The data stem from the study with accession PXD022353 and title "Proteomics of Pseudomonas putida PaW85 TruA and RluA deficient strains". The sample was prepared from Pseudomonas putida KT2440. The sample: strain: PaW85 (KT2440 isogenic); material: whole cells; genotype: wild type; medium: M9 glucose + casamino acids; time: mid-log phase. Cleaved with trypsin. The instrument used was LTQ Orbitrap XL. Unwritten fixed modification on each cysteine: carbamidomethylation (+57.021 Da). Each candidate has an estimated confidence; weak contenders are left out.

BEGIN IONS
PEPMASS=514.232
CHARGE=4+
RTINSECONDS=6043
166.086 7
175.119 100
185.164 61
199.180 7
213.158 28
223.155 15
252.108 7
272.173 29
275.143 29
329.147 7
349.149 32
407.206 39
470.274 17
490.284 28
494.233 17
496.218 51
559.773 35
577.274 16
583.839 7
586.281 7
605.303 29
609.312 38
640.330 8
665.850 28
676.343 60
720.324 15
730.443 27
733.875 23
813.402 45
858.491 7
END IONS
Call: INHEMEEETQHADALMR
Estimated confidence: 90%
Chemical formula: C83H132N26O31S2
Calculated monoisotopic mass: 2052.8993 Da
Matched intensity: 49%
Backbone bonds with an ion: 7 of 16
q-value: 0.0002
Measured neutral mass: 2052.899 Da
Peak annotations: 175.119 y1+ +R, 490.284 y4+ +ALM, 605.303 y5+ +D, 676.343 y6+ +A, 813.402 y7+ +H, 407.206 y7++, 586.281 y10++ +ETQ, 494.233 b4+, 577.274 y10-H2O++, 252.108 NH internal, 496.218 ETQH internal